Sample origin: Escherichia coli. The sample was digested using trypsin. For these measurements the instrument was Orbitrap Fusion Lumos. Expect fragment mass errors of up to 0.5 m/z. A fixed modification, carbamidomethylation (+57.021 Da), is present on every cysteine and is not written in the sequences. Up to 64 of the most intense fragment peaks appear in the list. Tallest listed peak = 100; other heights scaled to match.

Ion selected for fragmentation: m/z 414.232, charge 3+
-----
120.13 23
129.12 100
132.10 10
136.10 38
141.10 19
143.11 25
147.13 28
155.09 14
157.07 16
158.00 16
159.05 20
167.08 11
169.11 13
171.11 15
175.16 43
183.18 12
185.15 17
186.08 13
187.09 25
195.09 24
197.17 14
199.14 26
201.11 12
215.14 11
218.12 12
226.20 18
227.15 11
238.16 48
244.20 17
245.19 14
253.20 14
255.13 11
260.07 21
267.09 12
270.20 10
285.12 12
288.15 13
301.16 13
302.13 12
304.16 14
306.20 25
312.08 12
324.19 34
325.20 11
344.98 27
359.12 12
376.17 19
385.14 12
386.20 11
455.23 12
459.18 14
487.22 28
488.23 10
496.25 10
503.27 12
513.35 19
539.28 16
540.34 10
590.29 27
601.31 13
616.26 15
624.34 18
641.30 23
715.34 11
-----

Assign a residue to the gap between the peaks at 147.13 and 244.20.
The distance between the peaks is 97.07, which fits the residue mass of proline (P), 97.05.

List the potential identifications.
{"HGEYLQIRPK": "almost certain, 99%"}

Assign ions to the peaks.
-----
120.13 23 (?)
129.12 100 (y1-H2O)
132.10 10 (?)
136.10 38 (Imm-Y)
141.10 19 (?)
143.11 25 (?)
147.13 28 (y1)
155.09 14 (?)
157.07 16 (?)
158.00 16 (?)
159.05 20 (?)
167.08 11 (a2)
169.11 13 (?)
171.11 15 (?)
175.16 43 (?)
183.18 12 (?)
185.15 17 (?)
186.08 13 (?)
187.09 25 (?)
195.09 24 (b2)
197.17 14 (?)
199.14 26 (?)
201.11 12 (?)
215.14 11 (?)
218.12 12 (?)
226.20 18 (y2-H2O)
227.15 11 (?)
238.16 48 (?)
244.20 17 (y2)
245.19 14 (?)
253.20 14 (?)
255.13 11 (?)
260.07 21 (?)
267.09 12 (?)
270.20 10 (?)
285.12 12 (?)
288.15 13 (?)
301.16 13 (?)
302.13 12 (?)
304.16 14 (?)
306.20 25 (?)
312.08 12 (?)
324.19 34 (b3)
325.20 11 (?)
344.98 27 (?)
359.12 12 (?)
376.17 19 (?)
385.14 12 (?)
386.20 11 (?)
455.23 12 (?)
459.18 14 (?)
487.22 28 (b4)
488.23 10 (b4 isotope)
496.25 10 (?)
503.27 12 (?)
513.35 19 (y4)
539.28 16 (?)
540.34 10 (?)
590.29 27 (?)
601.31 13 (?)
616.26 15 (?)
624.34 18 (?)
641.30 23 (?)
715.34 11 (?)
-----

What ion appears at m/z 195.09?
The peak at m/z 195.09 is b2: the first 2 residues (HG), charge 1+.

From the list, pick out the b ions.
b2, b3 and b4.

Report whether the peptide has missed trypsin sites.
Zero.